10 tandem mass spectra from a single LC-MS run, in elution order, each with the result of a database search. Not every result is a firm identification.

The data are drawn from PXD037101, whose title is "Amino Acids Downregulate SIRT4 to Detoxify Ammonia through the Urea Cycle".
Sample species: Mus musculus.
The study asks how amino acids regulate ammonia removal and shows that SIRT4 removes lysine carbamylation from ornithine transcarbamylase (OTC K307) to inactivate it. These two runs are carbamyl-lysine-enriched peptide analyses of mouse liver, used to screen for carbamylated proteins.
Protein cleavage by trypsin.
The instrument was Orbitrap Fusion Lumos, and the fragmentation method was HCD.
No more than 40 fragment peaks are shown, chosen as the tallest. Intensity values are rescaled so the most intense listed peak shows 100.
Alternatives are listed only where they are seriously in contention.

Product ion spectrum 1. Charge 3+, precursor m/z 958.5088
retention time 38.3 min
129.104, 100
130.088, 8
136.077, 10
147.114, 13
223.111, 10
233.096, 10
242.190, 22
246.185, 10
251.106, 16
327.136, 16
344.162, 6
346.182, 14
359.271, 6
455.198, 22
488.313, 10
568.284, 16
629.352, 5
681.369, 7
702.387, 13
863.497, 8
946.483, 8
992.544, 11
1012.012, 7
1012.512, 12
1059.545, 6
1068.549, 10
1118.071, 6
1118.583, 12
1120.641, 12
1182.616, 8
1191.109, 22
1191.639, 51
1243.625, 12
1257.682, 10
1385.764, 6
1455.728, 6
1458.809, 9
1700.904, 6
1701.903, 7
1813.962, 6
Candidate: YSLKPNDQILAEDKHKELFDELVK as its M+1 isotope
Certainty: 0.98
Elemental formula: C130H206N32O41
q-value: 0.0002
Peak annotations:
  129.104 y1-H2O
  1191.109 y20++
  327.136 internal PND
  251.106 b2
  346.182 b3-H2O
  147.114 y1
  1120.641 y9
  992.544 y8
  488.313 y4
  246.185 y2
  233.096 b2-H2O
  223.111 a2
  136.077 Imm-Y
  1257.682 y10
  1182.616 y20-NH3++
  863.497 y7
  130.088 y1-NH3
  946.483 b8
  1701.903 y14 M+1
  681.369 internal PNDQIL
  1813.962 y15
  1385.764 y11
  1700.904 y14
  1059.545 b9
  359.271 y3
  629.352 y10++

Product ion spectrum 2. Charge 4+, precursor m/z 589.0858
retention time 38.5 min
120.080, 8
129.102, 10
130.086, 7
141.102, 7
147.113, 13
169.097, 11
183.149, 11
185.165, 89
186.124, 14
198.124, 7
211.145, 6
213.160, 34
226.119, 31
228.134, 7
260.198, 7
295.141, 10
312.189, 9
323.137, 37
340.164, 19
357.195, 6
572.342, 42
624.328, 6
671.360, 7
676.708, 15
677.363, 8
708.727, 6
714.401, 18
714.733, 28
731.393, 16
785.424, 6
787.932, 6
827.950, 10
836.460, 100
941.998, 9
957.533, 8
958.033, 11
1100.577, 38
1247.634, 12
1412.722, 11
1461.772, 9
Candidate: LVINGK[Carbamidomethyl]PITIFQERDPTNIK
Certainty: 0.70
Close rivals: other, 0.30
Peak annotations:
  836.460 y14++
  185.165 a2
  572.342 y5
  1100.577 y9
  213.160 b2
  714.733 y18+++ M+1
  714.401 y18+++
  731.393 y12++
  676.708 y17+++
  147.113 y1
  1247.634 y10
  958.033 y16++ M+1
  183.149 internal PI-CO
  129.102 y1-H2O
  827.950 y14-NH3++
  1461.772 y12
  957.533 y16++
  120.080 Imm-F
  228.134 internal IN
  130.086 y1-NH3
  260.198 y2
  787.932 y13++
  211.145 internal PI
  624.328 y10++

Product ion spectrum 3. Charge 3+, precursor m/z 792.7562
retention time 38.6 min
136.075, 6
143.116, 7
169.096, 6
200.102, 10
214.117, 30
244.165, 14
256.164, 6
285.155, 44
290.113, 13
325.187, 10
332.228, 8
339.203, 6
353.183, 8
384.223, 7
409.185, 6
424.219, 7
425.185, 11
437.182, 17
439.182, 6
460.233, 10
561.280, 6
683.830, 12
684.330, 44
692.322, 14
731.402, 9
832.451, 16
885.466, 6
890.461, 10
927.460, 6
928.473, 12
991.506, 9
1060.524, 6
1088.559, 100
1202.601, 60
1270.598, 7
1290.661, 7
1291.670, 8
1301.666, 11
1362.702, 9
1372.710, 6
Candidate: QAGIAQLYGIAGSTNVTGDQVK[Carbamidomethyl]K
Certainty: 0.35
Close rivals: other, 0.65
Peak annotations:
  832.451 y7
  200.102 b2
  731.402 y6
  353.183 b4-NH3
  1291.670 y12 M+1
  332.228 y2
  424.219 b5-NH3
  1290.661 y12
  136.075 Imm-Y

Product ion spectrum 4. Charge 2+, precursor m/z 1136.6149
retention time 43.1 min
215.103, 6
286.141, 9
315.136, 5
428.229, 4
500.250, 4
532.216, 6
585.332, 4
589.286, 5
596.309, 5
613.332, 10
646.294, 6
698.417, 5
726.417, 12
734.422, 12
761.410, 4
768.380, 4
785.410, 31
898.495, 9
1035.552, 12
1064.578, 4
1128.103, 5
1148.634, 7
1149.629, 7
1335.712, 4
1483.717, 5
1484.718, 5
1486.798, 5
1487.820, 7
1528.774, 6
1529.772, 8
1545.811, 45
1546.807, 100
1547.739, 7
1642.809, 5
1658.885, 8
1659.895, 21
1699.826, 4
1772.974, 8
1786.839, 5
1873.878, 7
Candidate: GKENALLPNWLHLPVGYHGR as its M+1 isotope
Certainty: 0.85
Close rivals: other, 0.15
Elemental formula: C105H159N31O26
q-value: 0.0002
Peak annotations:
  1546.807 y13 M+1
  1545.811 y13
  785.410 y7
  1659.895 y14 M+1
  726.417 b7
  1035.552 y9
  613.332 b6
  898.495 y8
  1529.772 y13-NH3 M+1
  1658.885 y14
  1149.629 y10 M+1
  1148.634 y10
  1528.774 y13-NH3
  596.309 b6-NH3
  589.286 y5
  698.417 a7
  761.410 internal PNWLHL
  500.250 b5
  768.380 y7-NH3

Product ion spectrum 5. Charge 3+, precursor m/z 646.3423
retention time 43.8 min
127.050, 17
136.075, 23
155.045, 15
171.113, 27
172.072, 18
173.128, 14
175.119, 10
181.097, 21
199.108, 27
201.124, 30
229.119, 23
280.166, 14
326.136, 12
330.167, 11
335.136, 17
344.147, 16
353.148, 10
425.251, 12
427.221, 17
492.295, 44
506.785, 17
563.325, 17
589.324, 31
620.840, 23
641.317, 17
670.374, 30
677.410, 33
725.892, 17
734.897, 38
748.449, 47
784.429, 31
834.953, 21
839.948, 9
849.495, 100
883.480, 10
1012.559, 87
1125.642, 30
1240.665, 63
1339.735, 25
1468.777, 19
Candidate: GNPTVEVDLYTAK[Carbamidomethyl]GLFR
Certainty: 0.75
Close rivals: other, 0.25
Peak annotations:
  849.495 y7
  1012.559 y8
  1240.665 y10
  748.449 y6
  492.295 y4
  734.897 y12++
  677.410 y5
  784.429 y13++
  589.324 y15+++
  670.374 y11++
  201.124 internal TV
  1125.642 y9
  171.113 internal GL
  199.108 internal PT
  1339.735 y11
  136.075 Imm-Y
  229.119 internal VE
  620.840 y10++
  834.953 y14++
  181.097 internal PT-H2O
  1468.777 y12
  172.072 b2
  427.221 internal PTVE
  563.325 y9++
  725.892 y12-H2O++
  641.317 internal PTVEVD
  506.785 y8++
  344.147 internal EVD
  155.045 b2-NH3
  173.128 internal TV-CO
  425.251 y7++
  326.136 internal EVD-H2O
  330.167 internal TVE
  883.480 y15++
  353.148 b4-NH3
  175.119 y1

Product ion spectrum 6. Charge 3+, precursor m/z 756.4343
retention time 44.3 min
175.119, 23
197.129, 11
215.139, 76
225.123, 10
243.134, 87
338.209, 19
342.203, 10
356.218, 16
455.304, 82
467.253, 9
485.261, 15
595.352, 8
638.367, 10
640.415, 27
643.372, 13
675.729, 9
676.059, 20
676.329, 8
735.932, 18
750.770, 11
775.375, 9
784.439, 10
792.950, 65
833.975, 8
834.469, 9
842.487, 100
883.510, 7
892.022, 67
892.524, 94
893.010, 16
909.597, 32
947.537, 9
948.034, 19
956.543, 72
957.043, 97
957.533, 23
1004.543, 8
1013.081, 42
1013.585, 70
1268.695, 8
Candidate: ELLEVVNK[Carbamidomethyl]NFDLRPGVIVR
Certainty: 0.90
Elemental formula: C102H171N29O29
Precursor error: +0.6 ppm
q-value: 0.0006
Peak annotations:
  842.487 y14++
  957.043 y16++ M+1
  892.524 y15++ M+1
  243.134 b2
  455.304 y8++
  215.139 a2
  956.543 y16++
  1013.585 y17++ M+1
  892.022 y15++
  792.950 y13++
  1013.081 y17++
  909.597 y8
  640.415 y6
  175.119 y1
  676.059 y17+++ M+1
  948.034 y16-NH3++
  338.209 b3-H2O
  735.932 y12++
  356.218 b3
  485.261 b4
  643.372 y11++
  342.203 internal LEV
  225.123 b2-H2O
  784.439 y13-NH3++
  467.253 b4-H2O
  675.729 y17+++
  947.537 y16-H2O++
  833.975 y14-NH3++
  883.510 y15-NH3++

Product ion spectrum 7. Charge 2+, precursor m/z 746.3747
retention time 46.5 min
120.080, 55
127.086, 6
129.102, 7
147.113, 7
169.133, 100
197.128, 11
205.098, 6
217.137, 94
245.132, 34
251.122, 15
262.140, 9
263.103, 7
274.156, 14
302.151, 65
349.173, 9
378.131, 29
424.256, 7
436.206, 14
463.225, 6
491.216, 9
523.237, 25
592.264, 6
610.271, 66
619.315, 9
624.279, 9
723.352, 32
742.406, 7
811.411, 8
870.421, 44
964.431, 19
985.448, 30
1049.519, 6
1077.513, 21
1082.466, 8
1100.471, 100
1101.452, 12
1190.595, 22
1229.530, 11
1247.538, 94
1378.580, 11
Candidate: HEPVGVC[Carbamidomethyl]GQIIPW
Certainty: 0.90
Elemental formula: C68H102N18O18S
Precursor error: +0.6 ppm
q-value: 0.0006
Peak annotations:
  302.151 y2
  1190.595 b11
  1077.513 b10
  964.431 b9
  619.315 b6
  205.098 y1
  1049.519 a10
  463.225 b4

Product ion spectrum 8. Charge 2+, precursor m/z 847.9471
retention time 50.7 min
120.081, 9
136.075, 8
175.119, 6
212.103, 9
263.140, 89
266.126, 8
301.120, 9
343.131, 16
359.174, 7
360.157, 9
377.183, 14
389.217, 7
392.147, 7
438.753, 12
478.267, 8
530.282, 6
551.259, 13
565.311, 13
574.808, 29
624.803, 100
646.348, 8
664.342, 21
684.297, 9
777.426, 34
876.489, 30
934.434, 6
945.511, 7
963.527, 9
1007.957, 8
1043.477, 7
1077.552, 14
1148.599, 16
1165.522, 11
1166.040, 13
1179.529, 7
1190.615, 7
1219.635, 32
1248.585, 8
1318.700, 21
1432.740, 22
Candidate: HQGIDILVSNAAVNPF
Certainty: 0.99
Elemental formula: C76H119N21O23
Precursor error: +0.5 ppm
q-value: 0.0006
Peak annotations:
  263.140 y2
  777.426 b7
  1219.635 b12
  876.489 b8
  574.808 b11++
  1432.740 b14
  664.342 b6
  1318.700 b13
  1148.599 b11
  1077.552 b10
  377.183 y3
  551.259 b5
  438.753 b8++
  963.527 b9
  120.081 Imm-F
  212.103 internal NP
  360.157 y3-NH3
  266.126 b2
  359.174 y3-H2O
  945.511 b9-H2O
  530.282 b10-H2O++

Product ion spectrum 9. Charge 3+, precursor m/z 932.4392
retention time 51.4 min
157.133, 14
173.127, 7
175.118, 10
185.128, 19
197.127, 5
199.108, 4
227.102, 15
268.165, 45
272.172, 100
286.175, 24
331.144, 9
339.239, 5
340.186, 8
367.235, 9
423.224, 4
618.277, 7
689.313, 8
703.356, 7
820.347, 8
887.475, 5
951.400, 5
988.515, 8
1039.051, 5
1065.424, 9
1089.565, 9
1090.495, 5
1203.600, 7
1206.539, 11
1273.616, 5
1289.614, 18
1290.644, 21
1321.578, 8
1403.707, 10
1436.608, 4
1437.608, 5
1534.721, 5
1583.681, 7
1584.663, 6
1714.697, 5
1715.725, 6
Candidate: ALTVPELTQQMFDAK[Carbamidomethyl]NMMAAC[Carbamidomethyl]DPR
Certainty: 0.75
Close rivals: other, 0.25
Peak annotations:
  272.172 y2
  268.165 b3-H2O
  286.175 b3
  185.128 b2
  227.102 internal PE
  157.133 a2
  175.118 y1
  1065.424 y9
  367.235 b4-H2O
  340.186 internal PEL
  820.347 y7
  1321.578 y11
  689.313 y6
  618.277 y5
  1583.681 y13
  951.400 y8
  197.127 internal VP
  1437.608 y12 M+1
  1714.697 y14
  1436.608 y12
  199.108 internal PE-CO

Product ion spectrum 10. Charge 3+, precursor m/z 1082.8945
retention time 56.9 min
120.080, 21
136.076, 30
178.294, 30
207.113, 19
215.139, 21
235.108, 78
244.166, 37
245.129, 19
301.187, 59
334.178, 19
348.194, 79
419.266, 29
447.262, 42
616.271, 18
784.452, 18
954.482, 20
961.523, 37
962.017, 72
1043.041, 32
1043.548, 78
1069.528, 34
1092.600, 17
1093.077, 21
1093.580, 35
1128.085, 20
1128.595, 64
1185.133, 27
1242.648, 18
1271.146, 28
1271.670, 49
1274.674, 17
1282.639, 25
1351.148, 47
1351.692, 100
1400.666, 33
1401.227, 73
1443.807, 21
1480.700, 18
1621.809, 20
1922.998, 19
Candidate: YALVVC[Carbamidomethyl]GDIAVYPSGN[Deamidated]ARPTGGAGAVAMLIGPK
Certainty: 0.60
Close rivals: other, 0.40
Peak annotations:
  348.194 b3
  1043.548 y22++
  235.108 b2
  962.017 y21++
  1128.595 y24++
  301.187 y3
  447.262 b4
  244.166 y2
  1093.580 y23++ M+1
  136.076 Imm-Y
  419.266 a4
  1271.146 y27++
  1185.133 y25++
  1093.077 y23++
  954.482 b18++
  207.113 a2
  334.178 internal AVY
  1922.998 y21
  1242.648 y26++